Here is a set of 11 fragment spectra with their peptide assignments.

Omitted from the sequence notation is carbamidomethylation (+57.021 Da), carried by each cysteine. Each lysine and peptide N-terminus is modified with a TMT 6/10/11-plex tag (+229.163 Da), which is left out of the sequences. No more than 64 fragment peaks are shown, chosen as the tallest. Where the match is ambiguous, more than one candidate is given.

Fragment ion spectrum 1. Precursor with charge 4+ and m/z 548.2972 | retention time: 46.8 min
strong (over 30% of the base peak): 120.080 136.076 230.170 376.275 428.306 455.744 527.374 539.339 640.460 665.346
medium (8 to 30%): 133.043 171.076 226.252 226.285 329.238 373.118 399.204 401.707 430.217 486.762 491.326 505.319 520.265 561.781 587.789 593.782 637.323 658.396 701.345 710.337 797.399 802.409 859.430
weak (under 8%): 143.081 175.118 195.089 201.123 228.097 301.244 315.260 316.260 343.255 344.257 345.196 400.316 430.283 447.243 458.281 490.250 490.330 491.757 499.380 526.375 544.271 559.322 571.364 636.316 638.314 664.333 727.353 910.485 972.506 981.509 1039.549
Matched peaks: 376.275 [y1] | 505.319 [y2] | 665.346 [y3] | 802.409 [y4] | 401.707 [y4^2+] | 859.430 [y5] | 430.217 [y5^2+] | 972.506 [y6] | 486.762 [y6^2+] | 544.271 [y7^2+] | 587.789 [y8^2+] | 638.314 [y9^2+] | 710.337 [y11^2+] | 329.238 [b1] | 428.306 [b2] | 527.374 [b3] | 640.460 [b4] | 301.244 [a1] | 400.316 [a2] | 499.380 [a3] | 195.089 [GH internal] | 133.043 [immonium C(cam)] | 230.170 [whole tag]
Likeliest peptide: VVVLMGSTSDLGHCEK, probability 99%
Elemental formula: C88[13C]8H162N22[15N]2O29S2
Matched intensity: 55%
Protein's organism: Homo sapiens

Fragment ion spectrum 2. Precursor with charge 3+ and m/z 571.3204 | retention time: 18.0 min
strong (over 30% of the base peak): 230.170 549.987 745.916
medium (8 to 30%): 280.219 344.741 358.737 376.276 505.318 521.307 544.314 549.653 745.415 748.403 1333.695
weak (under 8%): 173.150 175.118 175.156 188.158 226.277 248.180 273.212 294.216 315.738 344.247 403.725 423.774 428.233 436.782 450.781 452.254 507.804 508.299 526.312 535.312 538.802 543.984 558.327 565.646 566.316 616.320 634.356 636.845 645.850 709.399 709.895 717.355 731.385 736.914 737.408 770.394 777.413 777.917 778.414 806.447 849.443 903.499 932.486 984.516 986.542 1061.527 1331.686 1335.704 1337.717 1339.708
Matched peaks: 376.276 [y1] | 505.318 [y2] | 634.356 [y3] | 748.403 [y4] | 849.443 [y5] | 294.216 [b1^2+] | 358.737 [b2^2+] | 731.385 [y4-NH3] | 932.486 [y6-CH4SO] | 1061.527 [y7-CH4SO] | 549.987 [p-CH4SO^3+] | 565.646 [p-NH3^3+] | 230.170 [whole tag]
Likeliest peptide: KEM[+15.9949]TNEEK, probability 90%
Elemental formula: C64[13C]12H129N14[15N]3O24S
Matched intensity: 40%
Protein's organism: Homo sapiens

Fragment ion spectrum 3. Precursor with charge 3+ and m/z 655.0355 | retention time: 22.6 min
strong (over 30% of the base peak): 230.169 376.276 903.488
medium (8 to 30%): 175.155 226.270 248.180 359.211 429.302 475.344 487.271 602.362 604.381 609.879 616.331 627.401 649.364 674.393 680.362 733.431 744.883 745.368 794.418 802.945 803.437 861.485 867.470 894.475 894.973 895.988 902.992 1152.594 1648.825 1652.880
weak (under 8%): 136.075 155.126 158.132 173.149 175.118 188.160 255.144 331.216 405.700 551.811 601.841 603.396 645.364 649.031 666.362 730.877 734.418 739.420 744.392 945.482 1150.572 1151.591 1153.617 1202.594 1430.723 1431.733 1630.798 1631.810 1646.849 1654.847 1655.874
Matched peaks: 376.276 [y1] | 475.344 [y2] | 604.381 [y3] | 733.431 [y4] | 861.485 [y5] | 609.879 [y6^2+] | 674.393 [y7^2+] | 802.945 [y9^2+] | 359.211 [b1] | 487.271 [b2] | 551.811 [b5^2+] | 680.362 [b7^2+] | 744.883 [b8^2+] | 794.418 [b9^2+] | 331.216 [a1] | 649.031 [p-H2O^3+] | 649.364 [p-NH3^3+] | 230.169 [whole tag]
Likeliest peptide: EQEEKQEEVK, probability 99%
Elemental formula: C76[13C]12H146N17[15N]3O29
Matched intensity: 39%
Protein's organism: Homo sapiens

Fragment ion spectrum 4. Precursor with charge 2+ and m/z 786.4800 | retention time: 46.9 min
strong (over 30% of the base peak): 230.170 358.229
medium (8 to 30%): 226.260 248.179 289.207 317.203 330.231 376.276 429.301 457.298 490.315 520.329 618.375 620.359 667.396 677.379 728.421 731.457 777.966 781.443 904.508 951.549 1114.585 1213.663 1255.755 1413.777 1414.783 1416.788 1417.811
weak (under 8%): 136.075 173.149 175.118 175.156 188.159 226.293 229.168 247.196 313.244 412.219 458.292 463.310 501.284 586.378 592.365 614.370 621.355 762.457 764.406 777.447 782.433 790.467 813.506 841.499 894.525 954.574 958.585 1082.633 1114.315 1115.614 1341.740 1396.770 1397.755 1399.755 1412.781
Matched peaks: 376.276 [y1] | 490.315 [y2] | 618.375 [y3] | 731.457 [y4] | 958.585 [y6] | 1255.755 [y9] | 317.203 [b1] | 501.284 [b3] | 614.370 [b4] | 728.421 [b5] | 841.499 [b6] | 954.574 [b7] | 1082.633 [b8] | 289.207 [a1] | 586.378 [a4] | 813.506 [a6] | 777.966 [p-NH3^2+] | 412.219 [PSLN internal] | 230.170 [whole tag]
Likeliest peptide: SPSLNLLQNK, probability 99%
Elemental formula: C64[13C]8H124N16[15N]2O20
Matched intensity: 39%
Protein's organism: Homo sapiens

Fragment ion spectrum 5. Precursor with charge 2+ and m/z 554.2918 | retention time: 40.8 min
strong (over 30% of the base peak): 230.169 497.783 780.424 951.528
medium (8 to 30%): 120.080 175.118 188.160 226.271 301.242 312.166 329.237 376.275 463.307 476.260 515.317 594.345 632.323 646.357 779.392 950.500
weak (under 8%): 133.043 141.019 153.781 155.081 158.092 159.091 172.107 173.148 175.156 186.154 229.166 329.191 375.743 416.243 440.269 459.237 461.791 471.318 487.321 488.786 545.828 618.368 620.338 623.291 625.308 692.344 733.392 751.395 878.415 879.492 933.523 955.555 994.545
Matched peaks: 175.118 [y1] | 329.191 [y3] | 476.260 [y4] | 416.243 [b1] | 632.323 [b3] | 779.392 [b4] | 158.092 [y1-NH3] | 312.166 [y3-NH3] | 459.237 [y4-NH3] | 751.395 [a4] | 120.080 [immonium F] | 159.091 [immonium W] | 230.169 [whole tag]
Likeliest peptide: WTDFPGR, probability 90%
Elemental formula: C49[13C]4H75N12[15N]O13
Matched intensity: 38%
Protein's organism: Homo sapiens

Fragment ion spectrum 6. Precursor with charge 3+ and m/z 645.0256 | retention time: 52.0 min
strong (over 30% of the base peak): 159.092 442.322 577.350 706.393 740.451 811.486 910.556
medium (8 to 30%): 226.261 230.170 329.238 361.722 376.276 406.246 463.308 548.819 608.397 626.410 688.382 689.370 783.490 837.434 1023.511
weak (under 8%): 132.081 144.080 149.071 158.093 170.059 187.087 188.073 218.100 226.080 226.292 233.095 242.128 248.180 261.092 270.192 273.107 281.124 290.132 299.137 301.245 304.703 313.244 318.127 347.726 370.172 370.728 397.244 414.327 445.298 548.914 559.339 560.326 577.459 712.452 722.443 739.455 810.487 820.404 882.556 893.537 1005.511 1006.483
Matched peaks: 376.276 [y1] | 463.308 [y2] | 577.350 [y3] | 706.393 [y4] | 837.434 [y5] | 1023.511 [y6] | 329.238 [b1] | 442.322 [b2] | 626.410 [b4] | 740.451 [b5] | 811.486 [b6] | 910.556 [b7] | 445.298 [y2-H2O] | 559.339 [y3-H2O] | 560.326 [y3-NH3] | 688.382 [y4-H2O] | 689.370 [y4-NH3] | 820.404 [y5-NH3] | 1005.511 [y6-H2O] | 1006.483 [y6-NH3] | 608.397 [b4-H2O] | 722.443 [b5-H2O] | 893.537 [b7-NH3] | 301.245 [a1] | 414.327 [a2] | 712.452 [a5] | 783.490 [a6] | 882.556 [a7] | 233.095 [ME-CO internal] | 261.092 [ME internal] | 281.124 [PSN-H2O internal] | 290.132 [WM-CO internal] | 299.137 [PSN internal] | 318.127 [WM internal] | 370.172 [PSNA internal] | 159.092 [immonium W] | 230.170 [whole tag]
Likeliest peptide: VLPSNAVWMENSK, probability 99%
Elemental formula: C81[13C]8H143N19[15N]2O24S
Matched intensity: 83%
Protein's organism: Homo sapiens

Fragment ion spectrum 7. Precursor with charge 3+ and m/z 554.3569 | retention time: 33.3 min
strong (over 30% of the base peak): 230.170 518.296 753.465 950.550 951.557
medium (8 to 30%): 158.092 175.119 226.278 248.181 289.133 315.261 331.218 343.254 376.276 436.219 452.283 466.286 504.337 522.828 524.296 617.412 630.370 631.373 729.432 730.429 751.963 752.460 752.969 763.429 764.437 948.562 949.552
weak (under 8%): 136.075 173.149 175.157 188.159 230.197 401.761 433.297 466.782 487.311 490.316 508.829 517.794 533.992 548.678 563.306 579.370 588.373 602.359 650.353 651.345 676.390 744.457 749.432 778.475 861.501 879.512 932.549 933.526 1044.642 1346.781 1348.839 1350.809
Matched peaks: 376.276 [y1] | 504.337 [y2] | 617.412 [y3] | 331.218 [b1] | 401.761 [b3^2+] | 466.286 [b4^2+] | 1044.642 [b5] | 522.828 [b5^2+] | 579.370 [b6^2+] | 487.311 [y2-NH3] | 548.678 [p-NH3^3+] | 230.170 [whole tag]
Likeliest peptide: TKNELLQK, probability 90%
Elemental formula: C66[13C]12H136N15[15N]3O20
Matched intensity: 27%
Protein's organism: Homo sapiens

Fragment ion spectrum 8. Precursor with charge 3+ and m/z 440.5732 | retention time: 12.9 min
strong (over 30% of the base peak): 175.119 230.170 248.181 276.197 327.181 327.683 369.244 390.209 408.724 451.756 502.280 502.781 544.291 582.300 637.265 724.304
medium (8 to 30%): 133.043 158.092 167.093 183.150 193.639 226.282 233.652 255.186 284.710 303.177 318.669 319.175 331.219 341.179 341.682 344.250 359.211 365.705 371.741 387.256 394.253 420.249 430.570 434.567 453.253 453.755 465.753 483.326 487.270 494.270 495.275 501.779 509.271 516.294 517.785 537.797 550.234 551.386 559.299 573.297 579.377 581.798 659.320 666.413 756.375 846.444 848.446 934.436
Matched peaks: 175.119 [y1] | 303.177 [y2] | 390.209 [y3] | 550.234 [y4] | 637.265 [y5] | 724.304 [y6] | 934.436 [y8] | 193.639 [b1^2+] | 483.326 [b2] | 465.753 [b6^2+] | 509.271 [b7^2+] | 573.297 [b8^2+] | 158.092 [y1-NH3] | 233.652 [b2-NH3^2+] | 579.377 [b3-NH3] | 666.413 [b4-NH3] | 434.567 [p-H2O^3+] | 133.043 [immonium C(cam)] | 230.170 [whole tag]
Likeliest peptide: RPISSCSQR, probability 99%
Elemental formula: C50[13C]4H95N18[15N]O17S
Matched intensity: 31%
Protein's organism: Homo sapiens

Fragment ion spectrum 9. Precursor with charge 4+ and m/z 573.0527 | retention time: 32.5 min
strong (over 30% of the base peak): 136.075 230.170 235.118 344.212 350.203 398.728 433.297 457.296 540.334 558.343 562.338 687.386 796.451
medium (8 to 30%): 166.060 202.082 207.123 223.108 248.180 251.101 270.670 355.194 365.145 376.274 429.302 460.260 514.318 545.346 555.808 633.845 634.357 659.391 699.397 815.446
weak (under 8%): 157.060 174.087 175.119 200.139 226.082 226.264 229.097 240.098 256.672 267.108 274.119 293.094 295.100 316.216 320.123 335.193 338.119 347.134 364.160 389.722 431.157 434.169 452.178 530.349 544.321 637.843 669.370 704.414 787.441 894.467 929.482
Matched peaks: 376.274 [y1] | 433.297 [y2] | 562.338 [y3] | 699.397 [y4] | 350.203 [y4^2+] | 796.451 [y5] | 398.728 [y5^2+] | 555.808 [y8^2+] | 344.212 [b1] | 457.296 [b2] | 558.343 [b3] | 687.386 [b4] | 815.446 [b5] | 929.482 [b6] | 389.722 [y5-H2O^2+] | 540.334 [b3-H2O] | 669.370 [b4-H2O] | 316.216 [a1] | 429.302 [a2] | 530.349 [a3] | 659.391 [a4] | 174.087 [NS-CO internal] | 202.082 [NS internal] | 207.123 [PH-CO internal] | 223.108 [SY-CO internal] | 235.118 [PH internal] | 251.101 [SY internal] | 267.108 [HE internal] | 347.134 [NSY-H2O internal] | 364.160 [PHE internal] | 365.145 [NSY internal] | 452.178 [NSYS internal] | 136.075 [immonium Y] | 230.170 [whole tag]
Likeliest peptide: NLTEQNSYSNIPHEGK, probability 99%
Elemental formula: C93[13C]8H159N25[15N]2O33
Matched intensity: 77%

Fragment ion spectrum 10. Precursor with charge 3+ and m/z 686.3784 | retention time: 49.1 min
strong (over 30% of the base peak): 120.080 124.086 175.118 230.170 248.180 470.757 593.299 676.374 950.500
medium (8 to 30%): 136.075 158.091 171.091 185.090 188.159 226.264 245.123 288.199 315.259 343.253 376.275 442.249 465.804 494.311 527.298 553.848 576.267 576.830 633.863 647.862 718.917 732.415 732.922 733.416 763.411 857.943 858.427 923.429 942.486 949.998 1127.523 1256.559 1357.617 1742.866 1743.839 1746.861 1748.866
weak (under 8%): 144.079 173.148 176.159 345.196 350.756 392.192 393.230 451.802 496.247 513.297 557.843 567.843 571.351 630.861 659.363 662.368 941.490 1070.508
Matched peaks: 175.118 [y1] | 496.247 [y4] | 593.299 [y5] | 763.411 [y7] | 923.429 [y8] | 1070.508 [y9] | 1127.523 [y10] | 1256.559 [y11] | 1357.617 [y12] | 857.943 [y13^2+] | 343.253 [b1] | 350.756 [b2^2+] | 465.804 [b4^2+] | 494.311 [b5^2+] | 567.843 [b6^2+] | 647.862 [b7^2+] | 676.374 [b8^2+] | 732.922 [b9^2+] | 158.091 [y1-NH3] | 245.123 [y2-NH3] | 392.192 [y3-NH3] | 576.267 [y5-NH3] | 315.259 [a1] | 120.080 [immonium F] | 230.170 [whole tag]
Likeliest peptide: LKTEGFCGLPSFSR, probability 99%
Elemental formula: C87[13C]8H151N21[15N]2O25S
Matched intensity: 48%
Protein's organism: Homo sapiens

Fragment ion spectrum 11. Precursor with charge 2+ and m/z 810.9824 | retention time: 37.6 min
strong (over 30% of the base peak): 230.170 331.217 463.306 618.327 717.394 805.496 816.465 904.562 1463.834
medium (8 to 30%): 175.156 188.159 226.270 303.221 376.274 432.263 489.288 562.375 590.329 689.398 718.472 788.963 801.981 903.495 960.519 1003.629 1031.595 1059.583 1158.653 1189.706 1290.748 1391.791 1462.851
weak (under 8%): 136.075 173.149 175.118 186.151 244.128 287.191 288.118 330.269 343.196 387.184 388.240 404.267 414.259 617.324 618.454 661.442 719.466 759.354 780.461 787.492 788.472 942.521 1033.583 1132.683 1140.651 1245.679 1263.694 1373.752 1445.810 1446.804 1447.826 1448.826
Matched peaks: 376.274 [y1] | 463.306 [y2] | 562.375 [y3] | 661.442 [y4] | 718.472 [y5] | 805.496 [y6] | 904.562 [y7] | 1003.629 [y8] | 1132.683 [y9] | 1189.706 [y10] | 1290.748 [y11] | 331.217 [b1] | 432.263 [b2] | 489.288 [b3] | 618.327 [b4] | 717.394 [b5] | 816.465 [b6] | 903.495 [b7] | 960.519 [b8] | 1059.583 [b9] | 1158.653 [b10] | 1245.679 [b11] | 787.492 [y6-H2O] | 788.472 [y6-NH3] | 414.259 [b2-H2O] | 1140.651 [b10-H2O] | 303.221 [a1] | 404.267 [a2] | 590.329 [a4] | 689.398 [a5] | 1031.595 [a9] | 801.981 [p-H2O^2+] | 244.128 [VSG internal] | 288.118 [TGE internal] | 343.196 [VVSG internal] | 387.184 [TGEV internal] | 230.170 [whole tag]
Likeliest peptide: TTGEVVSGVVSK, probability 99%
Elemental formula: C65[13C]8H127N15[15N]2O23
Matched intensity: 80%
Protein's organism: Homo sapiens

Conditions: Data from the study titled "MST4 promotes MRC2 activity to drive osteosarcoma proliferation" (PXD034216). Sample origin: Homo sapiens. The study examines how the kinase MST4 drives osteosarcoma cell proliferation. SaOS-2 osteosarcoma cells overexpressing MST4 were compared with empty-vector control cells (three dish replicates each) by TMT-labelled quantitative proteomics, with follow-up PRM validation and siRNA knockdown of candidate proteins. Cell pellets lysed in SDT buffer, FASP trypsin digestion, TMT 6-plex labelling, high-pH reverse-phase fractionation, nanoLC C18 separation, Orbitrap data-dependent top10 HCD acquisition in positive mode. Sample conditions: strain: SaOS-2; material: osteosarcoma cells; tmt mix: MST4 overexpression and empty vector control, three replicates each. Protein digestion was performed with trypsin. These are HCD spectra acquired on Orbitrap Fusion.